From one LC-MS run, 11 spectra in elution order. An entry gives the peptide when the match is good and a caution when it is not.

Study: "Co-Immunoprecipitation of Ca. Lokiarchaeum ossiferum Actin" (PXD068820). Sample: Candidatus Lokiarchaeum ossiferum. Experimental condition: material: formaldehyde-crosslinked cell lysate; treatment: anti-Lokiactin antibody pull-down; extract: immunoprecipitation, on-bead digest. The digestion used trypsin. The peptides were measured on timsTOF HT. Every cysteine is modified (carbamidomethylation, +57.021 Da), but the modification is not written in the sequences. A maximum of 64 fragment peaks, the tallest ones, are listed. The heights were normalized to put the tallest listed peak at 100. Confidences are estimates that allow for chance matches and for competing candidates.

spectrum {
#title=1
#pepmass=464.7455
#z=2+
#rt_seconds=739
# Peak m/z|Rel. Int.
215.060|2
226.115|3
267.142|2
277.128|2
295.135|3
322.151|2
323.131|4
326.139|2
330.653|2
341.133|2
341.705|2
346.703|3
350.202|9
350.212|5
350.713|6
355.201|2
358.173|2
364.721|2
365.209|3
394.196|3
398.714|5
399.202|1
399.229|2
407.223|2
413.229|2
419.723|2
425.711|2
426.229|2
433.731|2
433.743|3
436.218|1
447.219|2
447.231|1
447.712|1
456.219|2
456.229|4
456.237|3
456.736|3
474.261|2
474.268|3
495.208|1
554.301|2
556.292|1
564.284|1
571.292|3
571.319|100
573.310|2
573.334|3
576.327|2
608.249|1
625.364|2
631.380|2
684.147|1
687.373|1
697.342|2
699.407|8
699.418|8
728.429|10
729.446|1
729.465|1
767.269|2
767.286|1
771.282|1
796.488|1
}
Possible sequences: not identified

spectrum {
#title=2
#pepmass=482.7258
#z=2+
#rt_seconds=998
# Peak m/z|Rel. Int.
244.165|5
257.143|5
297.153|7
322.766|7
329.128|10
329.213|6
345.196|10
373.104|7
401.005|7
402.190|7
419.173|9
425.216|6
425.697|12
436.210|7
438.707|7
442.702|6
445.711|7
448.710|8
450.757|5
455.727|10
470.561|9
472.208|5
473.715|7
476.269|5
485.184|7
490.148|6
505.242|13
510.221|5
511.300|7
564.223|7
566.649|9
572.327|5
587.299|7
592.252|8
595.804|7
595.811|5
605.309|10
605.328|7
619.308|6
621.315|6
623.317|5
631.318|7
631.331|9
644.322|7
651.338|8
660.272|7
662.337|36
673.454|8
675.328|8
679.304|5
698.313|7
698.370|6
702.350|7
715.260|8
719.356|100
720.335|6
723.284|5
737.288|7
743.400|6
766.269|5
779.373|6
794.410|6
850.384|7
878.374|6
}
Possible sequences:
1. GGMGGEETVK (probable)
Fragment matches: {"y4": 476.269, "y5": 605.309, "y6": 662.337, "y7": 719.356, "y8": 850.384, "y8++": 425.697, "y3-H2O": 329.213, "y5-H2O": 587.299, "y6-H2O": 644.322, "prec-H2O++": 473.715}

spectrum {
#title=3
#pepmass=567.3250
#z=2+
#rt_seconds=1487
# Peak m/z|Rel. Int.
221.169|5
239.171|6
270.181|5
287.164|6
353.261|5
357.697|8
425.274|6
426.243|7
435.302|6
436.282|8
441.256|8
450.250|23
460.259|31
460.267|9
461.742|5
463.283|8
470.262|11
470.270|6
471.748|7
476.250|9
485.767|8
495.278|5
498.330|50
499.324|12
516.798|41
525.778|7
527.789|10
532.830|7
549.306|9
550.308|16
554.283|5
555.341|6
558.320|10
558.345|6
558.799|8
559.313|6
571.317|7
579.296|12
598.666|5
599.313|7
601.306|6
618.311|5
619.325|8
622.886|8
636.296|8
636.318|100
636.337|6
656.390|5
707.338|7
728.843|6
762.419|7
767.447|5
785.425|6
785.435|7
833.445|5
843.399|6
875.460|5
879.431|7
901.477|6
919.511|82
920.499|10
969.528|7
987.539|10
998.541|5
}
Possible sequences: unassigned

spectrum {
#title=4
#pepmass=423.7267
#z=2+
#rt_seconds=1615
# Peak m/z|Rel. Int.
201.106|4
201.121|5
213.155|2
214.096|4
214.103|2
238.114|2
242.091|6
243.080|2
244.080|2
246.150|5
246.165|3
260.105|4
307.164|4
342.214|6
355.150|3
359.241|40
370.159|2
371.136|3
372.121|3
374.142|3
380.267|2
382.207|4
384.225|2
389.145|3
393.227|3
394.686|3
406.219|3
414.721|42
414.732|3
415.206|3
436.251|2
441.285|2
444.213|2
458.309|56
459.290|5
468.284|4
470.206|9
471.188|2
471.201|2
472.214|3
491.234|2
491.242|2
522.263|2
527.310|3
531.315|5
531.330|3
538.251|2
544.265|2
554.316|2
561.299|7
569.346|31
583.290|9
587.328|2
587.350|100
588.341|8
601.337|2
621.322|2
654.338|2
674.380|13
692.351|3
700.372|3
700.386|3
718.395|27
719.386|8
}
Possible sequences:
1. QMEVLAR (probable)
Fragment matches: {"y3": 359.241, "y4": 458.309, "y5": 587.350, "y6": 718.395, "b2": 260.105, "b3": 389.145, "y3-NH3": 342.214, "y4-NH3": 441.285, "y5-H2O": 569.346, "y6-H2O": 700.386, "b2-NH3": 243.080, "b3-H2O": 371.136, "b3-NH3": 372.121, "b4-H2O": 470.206, "b4-NH3": 471.188, "b5-H2O": 583.290, "b6-H2O": 654.338, "prec-H2O++": 414.721}

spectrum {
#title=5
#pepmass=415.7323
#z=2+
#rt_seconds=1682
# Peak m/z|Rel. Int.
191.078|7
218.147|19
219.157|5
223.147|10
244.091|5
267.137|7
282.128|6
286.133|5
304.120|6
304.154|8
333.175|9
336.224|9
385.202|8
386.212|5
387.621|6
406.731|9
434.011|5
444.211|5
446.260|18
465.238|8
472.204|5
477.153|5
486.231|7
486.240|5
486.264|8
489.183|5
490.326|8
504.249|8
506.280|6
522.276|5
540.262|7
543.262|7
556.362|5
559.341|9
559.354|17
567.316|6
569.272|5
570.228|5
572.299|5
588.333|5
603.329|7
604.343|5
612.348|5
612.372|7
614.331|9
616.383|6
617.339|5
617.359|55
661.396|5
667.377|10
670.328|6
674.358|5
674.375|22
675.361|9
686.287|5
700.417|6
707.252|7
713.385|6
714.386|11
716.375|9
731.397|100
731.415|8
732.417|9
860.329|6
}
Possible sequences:
1. VGDLIDAK (confident)
Fragment matches: {"y2": 218.147, "y3": 333.175, "y4": 446.260, "y5": 559.341, "y6": 674.375, "y7": 731.397, "b4": 385.202, "y7-H2O": 713.385, "prec-H2O++": 406.731}

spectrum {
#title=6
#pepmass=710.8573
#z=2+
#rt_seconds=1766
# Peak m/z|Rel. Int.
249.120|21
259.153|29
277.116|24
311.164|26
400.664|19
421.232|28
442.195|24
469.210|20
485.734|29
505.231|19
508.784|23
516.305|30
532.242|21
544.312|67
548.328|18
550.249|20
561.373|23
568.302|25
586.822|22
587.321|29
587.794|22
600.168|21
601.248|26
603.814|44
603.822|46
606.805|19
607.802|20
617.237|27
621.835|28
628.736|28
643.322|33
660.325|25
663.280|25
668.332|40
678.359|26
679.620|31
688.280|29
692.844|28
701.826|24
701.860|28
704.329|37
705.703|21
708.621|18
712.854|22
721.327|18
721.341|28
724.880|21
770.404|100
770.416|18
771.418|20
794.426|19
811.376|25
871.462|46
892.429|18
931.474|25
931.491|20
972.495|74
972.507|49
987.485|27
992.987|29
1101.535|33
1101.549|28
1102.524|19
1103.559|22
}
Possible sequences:
1. TAFETTPEPNVSK (probable)
Fragment matches: {"y5": 544.312, "y7": 770.404, "y8": 871.462, "y9": 972.495, "y10": 1101.549, "y12++": 660.325, "b5": 550.249, "b5-H2O": 532.242, "prec-H2O++": 701.860}

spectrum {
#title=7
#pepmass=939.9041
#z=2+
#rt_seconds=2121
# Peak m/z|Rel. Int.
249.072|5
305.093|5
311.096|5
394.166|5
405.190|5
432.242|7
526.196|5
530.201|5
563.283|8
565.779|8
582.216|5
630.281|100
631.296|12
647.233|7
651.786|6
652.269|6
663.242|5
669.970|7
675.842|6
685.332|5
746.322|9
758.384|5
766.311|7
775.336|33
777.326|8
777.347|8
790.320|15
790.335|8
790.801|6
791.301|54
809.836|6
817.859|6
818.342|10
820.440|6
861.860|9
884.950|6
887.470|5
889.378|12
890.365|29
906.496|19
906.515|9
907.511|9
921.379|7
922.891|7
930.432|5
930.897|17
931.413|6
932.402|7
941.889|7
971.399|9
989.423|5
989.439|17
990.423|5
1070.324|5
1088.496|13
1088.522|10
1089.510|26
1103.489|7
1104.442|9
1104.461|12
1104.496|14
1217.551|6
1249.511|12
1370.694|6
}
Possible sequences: unassigned

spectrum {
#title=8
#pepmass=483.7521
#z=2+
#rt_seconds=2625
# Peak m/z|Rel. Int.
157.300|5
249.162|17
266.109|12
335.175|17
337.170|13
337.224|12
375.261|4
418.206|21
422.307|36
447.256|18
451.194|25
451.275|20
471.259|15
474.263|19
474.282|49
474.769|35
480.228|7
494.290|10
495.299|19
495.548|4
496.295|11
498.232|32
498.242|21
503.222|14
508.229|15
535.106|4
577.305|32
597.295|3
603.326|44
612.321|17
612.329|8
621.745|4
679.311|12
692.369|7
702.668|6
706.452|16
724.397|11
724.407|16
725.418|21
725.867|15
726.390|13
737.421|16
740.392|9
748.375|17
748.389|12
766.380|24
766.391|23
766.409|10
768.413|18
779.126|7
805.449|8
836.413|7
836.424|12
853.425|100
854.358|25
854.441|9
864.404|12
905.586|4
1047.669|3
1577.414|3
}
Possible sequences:
1. LSYEWLR (probable)
Fragment matches: {"y3": 474.282, "y4": 603.326, "y5": 766.391, "y6": 853.425, "b5": 679.311, "y5-H2O": 748.375, "y6-H2O++": 418.206}

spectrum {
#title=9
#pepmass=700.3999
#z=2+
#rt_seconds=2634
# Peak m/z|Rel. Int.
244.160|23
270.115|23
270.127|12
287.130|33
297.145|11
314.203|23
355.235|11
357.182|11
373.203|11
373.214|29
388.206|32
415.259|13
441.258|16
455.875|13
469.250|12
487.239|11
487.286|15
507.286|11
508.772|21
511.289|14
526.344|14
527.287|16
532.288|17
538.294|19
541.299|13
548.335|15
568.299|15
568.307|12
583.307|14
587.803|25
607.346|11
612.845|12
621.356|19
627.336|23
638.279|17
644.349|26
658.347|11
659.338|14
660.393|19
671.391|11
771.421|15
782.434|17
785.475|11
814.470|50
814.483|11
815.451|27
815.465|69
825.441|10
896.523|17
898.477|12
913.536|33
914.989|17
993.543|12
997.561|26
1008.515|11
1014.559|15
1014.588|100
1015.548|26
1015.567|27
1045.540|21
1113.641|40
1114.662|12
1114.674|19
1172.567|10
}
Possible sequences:
1. GTQVTVLTNLEPK (probable)
Fragment matches: {"y3": 373.203, "y7": 814.470, "y8": 913.536, "y9": 1014.588, "y10": 1113.641, "y11++": 621.356, "b3": 287.130, "y5-NH3": 583.307, "y8-NH3": 896.523, "y9-NH3": 997.561, "y11-NH3++": 612.845, "b6-H2O": 568.307, "b8-H2O": 782.434, "internal TVL": 314.203}

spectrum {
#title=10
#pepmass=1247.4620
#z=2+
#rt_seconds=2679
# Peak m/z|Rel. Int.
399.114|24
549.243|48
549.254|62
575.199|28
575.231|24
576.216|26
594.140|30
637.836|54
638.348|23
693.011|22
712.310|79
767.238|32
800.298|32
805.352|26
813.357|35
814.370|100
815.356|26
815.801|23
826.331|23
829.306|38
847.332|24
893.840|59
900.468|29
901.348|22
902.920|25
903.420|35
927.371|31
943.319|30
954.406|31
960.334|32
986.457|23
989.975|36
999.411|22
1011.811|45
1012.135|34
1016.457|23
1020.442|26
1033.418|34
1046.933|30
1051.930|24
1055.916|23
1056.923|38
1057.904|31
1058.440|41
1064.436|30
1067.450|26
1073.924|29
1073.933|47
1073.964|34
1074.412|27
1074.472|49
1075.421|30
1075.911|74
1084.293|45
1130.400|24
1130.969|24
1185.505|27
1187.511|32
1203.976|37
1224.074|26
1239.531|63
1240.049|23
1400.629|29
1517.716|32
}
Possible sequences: not identified

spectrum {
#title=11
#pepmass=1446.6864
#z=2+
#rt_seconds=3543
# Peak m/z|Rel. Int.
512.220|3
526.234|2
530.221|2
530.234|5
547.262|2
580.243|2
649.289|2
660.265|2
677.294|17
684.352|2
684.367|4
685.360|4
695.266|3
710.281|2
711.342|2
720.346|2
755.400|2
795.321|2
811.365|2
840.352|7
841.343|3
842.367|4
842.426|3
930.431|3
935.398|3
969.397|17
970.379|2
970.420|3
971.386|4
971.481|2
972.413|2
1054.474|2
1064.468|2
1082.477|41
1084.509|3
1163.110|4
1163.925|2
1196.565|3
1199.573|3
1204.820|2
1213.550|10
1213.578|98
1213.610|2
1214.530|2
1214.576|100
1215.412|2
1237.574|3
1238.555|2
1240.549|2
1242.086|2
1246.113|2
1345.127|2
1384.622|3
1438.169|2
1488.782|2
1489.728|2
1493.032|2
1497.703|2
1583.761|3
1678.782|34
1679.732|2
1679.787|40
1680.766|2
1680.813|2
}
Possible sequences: unidentified